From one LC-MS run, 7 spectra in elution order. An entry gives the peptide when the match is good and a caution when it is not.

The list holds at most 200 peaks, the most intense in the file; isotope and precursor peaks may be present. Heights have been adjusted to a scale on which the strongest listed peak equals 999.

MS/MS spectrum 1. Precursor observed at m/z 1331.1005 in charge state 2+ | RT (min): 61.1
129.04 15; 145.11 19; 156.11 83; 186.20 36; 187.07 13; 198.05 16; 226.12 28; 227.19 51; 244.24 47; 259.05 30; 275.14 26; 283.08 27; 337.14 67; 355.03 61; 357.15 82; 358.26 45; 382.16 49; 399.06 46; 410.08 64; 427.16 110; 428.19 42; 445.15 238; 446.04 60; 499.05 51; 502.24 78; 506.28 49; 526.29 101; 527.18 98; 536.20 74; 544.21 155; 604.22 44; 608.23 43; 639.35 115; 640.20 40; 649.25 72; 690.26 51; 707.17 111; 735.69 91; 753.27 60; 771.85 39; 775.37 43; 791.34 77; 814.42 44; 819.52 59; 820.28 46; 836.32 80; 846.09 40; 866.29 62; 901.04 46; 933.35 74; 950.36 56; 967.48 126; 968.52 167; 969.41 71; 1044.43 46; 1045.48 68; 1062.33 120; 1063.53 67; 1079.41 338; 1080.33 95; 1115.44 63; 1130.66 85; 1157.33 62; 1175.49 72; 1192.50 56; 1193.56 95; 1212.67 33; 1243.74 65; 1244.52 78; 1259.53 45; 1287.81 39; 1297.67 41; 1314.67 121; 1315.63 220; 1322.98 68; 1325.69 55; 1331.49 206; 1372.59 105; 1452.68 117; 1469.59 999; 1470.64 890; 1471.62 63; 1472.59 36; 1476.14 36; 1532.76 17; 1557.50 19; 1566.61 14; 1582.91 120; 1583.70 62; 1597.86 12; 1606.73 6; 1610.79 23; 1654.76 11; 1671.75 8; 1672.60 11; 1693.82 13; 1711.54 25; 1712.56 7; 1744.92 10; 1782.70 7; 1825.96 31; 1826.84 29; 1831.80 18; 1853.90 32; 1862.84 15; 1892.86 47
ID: SGNADVYENEIPGGQYTNLHFQAH - very high, 99%
Marked peaks: 1469.59 [y(13)], 1470.64 [y(13) isotope], 1079.41 [b(10)], 445.15 [b(5)], 1315.63 [y(11)], 544.21 [b(6)], 967.48 [y(8)], 1062.33 [b(10)-17], 1582.91 [y(14)], 1452.68 [y(13)-17], 639.35 [y(5)], 707.17 [b(7)], 427.16 [b(5)-18], 1372.59 [y(12)], 526.29 [b(6)-18], 1080.33 [b(10) isotope], 735.69 [y(13)^2+], 1130.66 [y(9)], 156.11 [y(1)], 836.32 [b(8)], 502.24 [y(4)], 933.35 [b(9)-17], 1175.49 [b(11)-17], 337.14 [y(3)-18], 1063.53 [b(10)-17 isotope], 866.29 [y(7)], 355.03 [y(3)], 446.04 [b(5) isotope], 1192.50 [b(11)], 950.36 [b(9)], 690.26 [b(7)-17], 227.19 [y(2)], 1892.86 [b(18)-17], 1297.67 [y(11)-18], 640.20 [y(5) isotope], 1825.96 [y(16)], 259.05 [b(3)], 1826.84 [y(16) isotope], 145.11 [b(2)], 1693.82 [y(15)-18]

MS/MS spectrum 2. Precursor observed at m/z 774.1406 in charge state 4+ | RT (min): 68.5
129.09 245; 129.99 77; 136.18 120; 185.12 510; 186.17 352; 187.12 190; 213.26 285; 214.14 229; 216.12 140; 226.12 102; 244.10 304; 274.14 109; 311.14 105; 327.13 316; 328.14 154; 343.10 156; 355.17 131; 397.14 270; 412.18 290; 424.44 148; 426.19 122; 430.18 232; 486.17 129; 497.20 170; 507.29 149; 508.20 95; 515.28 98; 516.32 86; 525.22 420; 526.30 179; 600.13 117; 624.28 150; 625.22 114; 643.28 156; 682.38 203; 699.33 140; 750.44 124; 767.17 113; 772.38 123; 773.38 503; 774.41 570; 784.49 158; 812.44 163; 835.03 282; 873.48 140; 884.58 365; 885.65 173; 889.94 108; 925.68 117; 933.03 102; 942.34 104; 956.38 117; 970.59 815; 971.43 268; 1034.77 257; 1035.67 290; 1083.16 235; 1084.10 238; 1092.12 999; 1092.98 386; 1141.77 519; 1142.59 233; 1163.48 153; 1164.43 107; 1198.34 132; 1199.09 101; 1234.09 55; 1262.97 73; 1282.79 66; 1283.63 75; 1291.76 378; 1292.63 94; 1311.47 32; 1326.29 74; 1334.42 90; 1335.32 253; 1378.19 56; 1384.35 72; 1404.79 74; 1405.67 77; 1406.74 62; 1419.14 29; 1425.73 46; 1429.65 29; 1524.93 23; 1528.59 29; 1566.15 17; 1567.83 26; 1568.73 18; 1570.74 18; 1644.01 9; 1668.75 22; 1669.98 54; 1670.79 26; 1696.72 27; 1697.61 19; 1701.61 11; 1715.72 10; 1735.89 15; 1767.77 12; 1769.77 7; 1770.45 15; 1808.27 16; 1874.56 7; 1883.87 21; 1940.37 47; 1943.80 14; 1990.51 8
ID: VLNVSGELVNEGDVTYIKCS(-h2o)VNGVM(ox)CKPK - moderate, 75%; or other - very low, 25%
Marked peaks: 1092.12 [y(20)^2+], 970.59 [y(18)^2+], 1141.77 [y(21)^2+], 185.12 [a(2)], 1291.76 [y(12)], 884.58 [y(16)^2+], 327.13 [b(3)], 244.10 [y(2)], 213.26 [b(2)], 835.03 [y(15)^2+], 129.09 [y(1)-18], 1083.16 [y(20)-18^2+], 682.38 [b(7)-17], 812.44 [b(8)], 784.49 [y(14)^2+ or a(8)], 1163.48 [y(11)], 699.33 [b(7)], 1198.34 [y(22)^2+], 355.17 [y(3)-17], 426.19 [b(4)], 136.18 [immonium Y], 1164.43 [y(11) isotope], 942.34 [y(17)^2+], 933.03 [y(17)-18^2+], 226.12 [y(2)-18], 1292.63 [y(12) isotope], 1405.67 [y(13) isotope], 1404.79 [y(13)], 1262.97 [y(23)^2+], 1384.35 [y(26)^2+], 1567.83 [y(14)], 1668.75 [y(15)], 1568.73 [y(14) isotope], 1767.77 [y(16)]

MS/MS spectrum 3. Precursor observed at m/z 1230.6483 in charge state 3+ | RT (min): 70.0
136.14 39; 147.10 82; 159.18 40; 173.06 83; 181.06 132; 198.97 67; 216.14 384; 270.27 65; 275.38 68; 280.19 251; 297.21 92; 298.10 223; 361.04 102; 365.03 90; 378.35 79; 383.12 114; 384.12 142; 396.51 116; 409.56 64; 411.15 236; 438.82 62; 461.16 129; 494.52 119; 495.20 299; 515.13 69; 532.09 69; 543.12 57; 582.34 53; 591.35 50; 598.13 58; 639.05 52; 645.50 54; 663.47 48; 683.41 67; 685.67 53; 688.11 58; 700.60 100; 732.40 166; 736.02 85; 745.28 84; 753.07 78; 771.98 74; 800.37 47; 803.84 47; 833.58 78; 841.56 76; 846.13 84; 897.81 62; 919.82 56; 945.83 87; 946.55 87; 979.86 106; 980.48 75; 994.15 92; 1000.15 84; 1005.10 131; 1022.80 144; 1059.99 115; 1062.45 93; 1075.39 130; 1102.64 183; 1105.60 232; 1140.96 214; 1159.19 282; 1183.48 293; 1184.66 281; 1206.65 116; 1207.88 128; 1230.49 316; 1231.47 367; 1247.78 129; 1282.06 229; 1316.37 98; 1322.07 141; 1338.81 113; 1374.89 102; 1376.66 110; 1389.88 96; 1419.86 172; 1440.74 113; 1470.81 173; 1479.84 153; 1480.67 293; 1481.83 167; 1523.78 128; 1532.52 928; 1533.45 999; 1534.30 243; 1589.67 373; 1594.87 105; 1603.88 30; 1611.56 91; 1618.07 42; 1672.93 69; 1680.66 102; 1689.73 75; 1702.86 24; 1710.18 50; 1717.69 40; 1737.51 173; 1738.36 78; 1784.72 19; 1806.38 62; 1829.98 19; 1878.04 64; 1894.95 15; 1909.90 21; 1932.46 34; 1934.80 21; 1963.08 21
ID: SQPTVLPSQASVQPNRPFAVDAPQAPSSVSIASVQK isolated at M+1 - high, 85%; or other - very low, 15%
Marked peaks: 1532.52 [y(30)^2+], 216.14 [b(2)], 495.20 [b(5)-18], 1183.48 [y(23)^2+], 1102.64 [y(11)], 1737.51 [y(34)^2+], 732.40 [y(7)], 461.16 [y(4)], 1247.78 [y(24)^2+], 1440.74 [y(28)^2+], 1376.66 [y(27)^2+], 846.13 [b(16)^2+], 1000.15 [y(20)^2+], 147.10 [y(1)], 1672.93 [b(16)-18], 275.38 [y(2)], 645.50 [y(6)]

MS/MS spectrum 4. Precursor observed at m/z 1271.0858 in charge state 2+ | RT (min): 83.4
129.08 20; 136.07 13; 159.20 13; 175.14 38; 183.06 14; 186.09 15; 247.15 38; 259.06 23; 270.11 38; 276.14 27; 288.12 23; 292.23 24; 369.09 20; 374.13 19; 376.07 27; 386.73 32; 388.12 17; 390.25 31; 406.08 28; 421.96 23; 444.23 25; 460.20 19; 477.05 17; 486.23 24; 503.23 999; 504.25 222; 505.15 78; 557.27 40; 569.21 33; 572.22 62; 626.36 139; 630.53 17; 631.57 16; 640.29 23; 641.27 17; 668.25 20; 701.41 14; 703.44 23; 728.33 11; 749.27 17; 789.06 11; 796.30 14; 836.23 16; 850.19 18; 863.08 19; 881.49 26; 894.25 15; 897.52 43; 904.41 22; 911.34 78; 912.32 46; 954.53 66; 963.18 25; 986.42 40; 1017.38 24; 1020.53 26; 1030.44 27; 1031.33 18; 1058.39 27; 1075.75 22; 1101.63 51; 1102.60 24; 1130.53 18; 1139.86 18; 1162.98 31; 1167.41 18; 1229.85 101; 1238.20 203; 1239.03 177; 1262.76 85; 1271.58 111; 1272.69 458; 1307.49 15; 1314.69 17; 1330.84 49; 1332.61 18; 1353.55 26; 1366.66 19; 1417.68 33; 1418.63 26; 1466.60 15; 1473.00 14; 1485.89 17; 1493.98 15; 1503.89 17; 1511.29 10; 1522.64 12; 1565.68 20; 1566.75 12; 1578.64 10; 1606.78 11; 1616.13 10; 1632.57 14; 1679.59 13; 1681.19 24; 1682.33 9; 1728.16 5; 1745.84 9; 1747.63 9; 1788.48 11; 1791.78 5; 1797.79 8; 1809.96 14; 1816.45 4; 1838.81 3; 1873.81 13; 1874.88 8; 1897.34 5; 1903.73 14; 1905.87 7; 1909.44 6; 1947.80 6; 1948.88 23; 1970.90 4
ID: VFEEYKDFSTQFGPVEC(diox)LNTR - high, 85%; or other - very low, 15%
Marked peaks: 503.23 [y(4)], 504.25 [y(4) isotope], 1262.76 [prec-17^2+], 505.15 [b(4)], 911.34 [b(7)], 912.32 [b(7) isotope], 175.14 [y(1)], 247.15 [b(2)], 390.25 [y(3)], 1030.44 [a(8)], 276.14 [y(2)], 376.07 [b(3)], 1058.39 [b(8)], 1020.53 [y(9)], 486.23 [y(4)-17], 640.29 [a(5)], 259.06 [y(2)-17]

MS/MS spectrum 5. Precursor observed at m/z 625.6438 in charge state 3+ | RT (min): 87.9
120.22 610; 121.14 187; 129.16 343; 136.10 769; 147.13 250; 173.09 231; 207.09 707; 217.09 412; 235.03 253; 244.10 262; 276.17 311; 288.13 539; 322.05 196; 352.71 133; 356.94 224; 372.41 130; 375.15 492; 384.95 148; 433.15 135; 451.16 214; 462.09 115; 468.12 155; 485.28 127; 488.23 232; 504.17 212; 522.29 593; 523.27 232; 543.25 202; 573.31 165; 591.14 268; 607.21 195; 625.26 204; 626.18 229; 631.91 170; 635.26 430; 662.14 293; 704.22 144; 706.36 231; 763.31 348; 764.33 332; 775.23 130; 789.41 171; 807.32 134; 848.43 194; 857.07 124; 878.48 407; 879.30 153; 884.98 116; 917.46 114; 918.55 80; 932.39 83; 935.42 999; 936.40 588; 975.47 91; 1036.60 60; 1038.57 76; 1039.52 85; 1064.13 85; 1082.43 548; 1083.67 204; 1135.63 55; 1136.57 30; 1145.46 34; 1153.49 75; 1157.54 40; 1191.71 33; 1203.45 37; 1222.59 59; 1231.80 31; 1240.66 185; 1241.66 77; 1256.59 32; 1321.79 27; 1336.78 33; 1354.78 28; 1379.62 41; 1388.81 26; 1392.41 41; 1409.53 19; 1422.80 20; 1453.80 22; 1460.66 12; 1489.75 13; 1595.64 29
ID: AYSEALSAFGN(deam)GALFVEK - high, 95%
Marked peaks: 935.42 [y(9)], 136.10 [immonium Y], 207.09 [a(2)], 120.22 [immonium F], 522.29 [y(4)], 936.40 [y(9) isotope], 1082.43 [y(10)], 375.15 [y(3)], 635.26 [y(5) or b(6)], 217.09 [b(2)-18], 878.48 [y(8)], 763.31 [y(7)], 129.16 [y(1)-18], 276.17 [y(2)], 235.03 [b(2)], 147.13 [y(1)], 523.27 [y(4) isotope], 706.36 [y(6)], 451.16 [b(4)], 504.17 [b(5)-18 or y(4)-18], 322.05 [b(3)], 607.21 [a(6)], 1240.66 [y(12)], 468.12 [y(9)^2+], 879.30 [y(8) isotope], 433.15 [b(4)-18], 775.23 [b(8)-18], 917.46 [y(9)-18], 918.55 [y(9)-18 isotope], 1241.66 [y(12) isotope], 1153.49 [y(11)], 1135.63 [y(11)-18], 1136.57 [y(11)-18 isotope]

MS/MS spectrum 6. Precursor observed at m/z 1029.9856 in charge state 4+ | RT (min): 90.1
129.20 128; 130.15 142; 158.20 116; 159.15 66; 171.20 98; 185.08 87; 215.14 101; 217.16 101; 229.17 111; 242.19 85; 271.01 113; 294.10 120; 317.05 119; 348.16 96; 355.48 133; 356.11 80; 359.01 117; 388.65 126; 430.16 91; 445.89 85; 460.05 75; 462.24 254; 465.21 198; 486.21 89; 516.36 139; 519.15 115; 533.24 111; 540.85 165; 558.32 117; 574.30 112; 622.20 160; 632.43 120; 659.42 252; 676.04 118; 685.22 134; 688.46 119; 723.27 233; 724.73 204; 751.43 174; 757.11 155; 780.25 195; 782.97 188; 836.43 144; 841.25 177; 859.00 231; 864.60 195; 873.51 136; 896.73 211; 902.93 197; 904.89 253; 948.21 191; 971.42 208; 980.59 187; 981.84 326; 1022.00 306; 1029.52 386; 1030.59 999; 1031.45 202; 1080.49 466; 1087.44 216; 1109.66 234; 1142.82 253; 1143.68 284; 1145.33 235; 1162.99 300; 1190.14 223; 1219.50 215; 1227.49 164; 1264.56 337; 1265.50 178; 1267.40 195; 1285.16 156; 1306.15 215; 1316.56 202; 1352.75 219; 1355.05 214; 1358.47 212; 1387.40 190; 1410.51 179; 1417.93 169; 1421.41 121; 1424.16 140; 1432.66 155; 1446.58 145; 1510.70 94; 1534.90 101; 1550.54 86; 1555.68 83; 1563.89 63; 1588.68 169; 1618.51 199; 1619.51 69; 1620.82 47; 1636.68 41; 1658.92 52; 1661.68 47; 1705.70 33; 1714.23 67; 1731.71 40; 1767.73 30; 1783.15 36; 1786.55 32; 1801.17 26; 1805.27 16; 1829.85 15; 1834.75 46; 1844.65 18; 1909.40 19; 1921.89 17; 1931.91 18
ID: SNDRWSLAGGTTQAMSAVPESTTNSSQSPSPFAGFVDISK isolated at M+1 - low, 60%; or SNDRWSLAGGTTQ(deam)AMSAVPESTTNSSQSPSPFAGFVDISK - very low, 15%; or SNDRWSLAGGTTQAMSAVPESTTN(deam)SSQSPSPFAGFVDISK - very low, 5%; or other - very low, 20%
Marked peaks under the best match: 1080.49 [y(10)], 1264.56 [y(12)], 462.24 [y(4)], 1145.33 [b(11)], 723.27 [b(14)^2+], 1267.40 [y(37)^3+], 1265.50 [y(12) isotope], 540.85 [y(10)^2+], 1227.49 [y(24)^2+], 836.43 [y(8)], 317.05 [b(3)], 217.16 [y(2)-17], 430.16 [b(7)^2+], 185.08 [b(2)-17], 1636.68 [y(16)-17], 1767.73 [y(17)]

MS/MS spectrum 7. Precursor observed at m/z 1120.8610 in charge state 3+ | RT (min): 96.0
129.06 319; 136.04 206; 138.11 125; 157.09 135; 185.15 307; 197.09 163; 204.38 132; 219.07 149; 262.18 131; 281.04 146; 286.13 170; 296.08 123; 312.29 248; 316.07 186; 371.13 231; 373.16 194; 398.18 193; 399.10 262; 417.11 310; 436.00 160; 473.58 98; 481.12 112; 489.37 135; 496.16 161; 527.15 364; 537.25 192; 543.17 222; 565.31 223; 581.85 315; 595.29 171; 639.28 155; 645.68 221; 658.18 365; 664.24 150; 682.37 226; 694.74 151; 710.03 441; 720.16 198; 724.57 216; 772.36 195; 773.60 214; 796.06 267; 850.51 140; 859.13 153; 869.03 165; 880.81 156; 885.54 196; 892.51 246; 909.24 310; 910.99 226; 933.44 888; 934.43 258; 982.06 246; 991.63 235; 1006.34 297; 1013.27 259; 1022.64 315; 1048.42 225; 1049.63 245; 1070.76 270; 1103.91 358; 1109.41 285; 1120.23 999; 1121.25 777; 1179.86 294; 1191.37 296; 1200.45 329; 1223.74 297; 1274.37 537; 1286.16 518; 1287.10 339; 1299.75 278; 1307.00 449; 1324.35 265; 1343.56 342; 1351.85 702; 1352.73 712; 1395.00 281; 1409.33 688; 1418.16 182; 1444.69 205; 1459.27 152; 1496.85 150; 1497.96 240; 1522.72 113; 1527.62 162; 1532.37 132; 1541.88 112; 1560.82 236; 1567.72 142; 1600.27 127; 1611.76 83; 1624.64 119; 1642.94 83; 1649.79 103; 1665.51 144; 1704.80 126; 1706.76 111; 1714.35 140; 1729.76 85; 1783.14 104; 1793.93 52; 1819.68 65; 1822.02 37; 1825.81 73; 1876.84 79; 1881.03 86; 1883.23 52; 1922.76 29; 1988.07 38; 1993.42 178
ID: SNNTQLMDGAVVALQNLSHQCSDPTAVETMGK isolated at M+1 - high, 90%
Marked peaks: 933.44 [y(9)], 1351.85 [y(26)^2+], 1286.16 [y(25)^2+], 658.18 [b(6)], 527.15 [b(5)-18], 1200.45 [y(23)^2+], 129.06 [y(1)-18], 417.11 [b(4)], 909.24 [y(17)^2+], 796.06 [y(15)^2+], 399.10 [b(4)-18], 934.43 [y(9) isotope], 982.06 [y(28)^3+], 1048.42 [y(10)], 565.31 [y(5)], 885.54 [b(17)^2+], 316.07 [b(3)], 436.00 [y(4)], 664.24 [y(6)], 1522.72 [y(29)^2+]

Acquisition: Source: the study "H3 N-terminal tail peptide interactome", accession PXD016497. In terms of species, the sample is from Xenopus laevis. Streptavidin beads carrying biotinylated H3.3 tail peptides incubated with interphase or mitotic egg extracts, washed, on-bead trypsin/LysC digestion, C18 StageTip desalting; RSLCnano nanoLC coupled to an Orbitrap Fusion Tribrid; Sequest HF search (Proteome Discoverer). Proteolytic enzyme: trypsin. Fragmentation method: HCD. Fragment masses are of low resolution, good to about 0.5 m/z.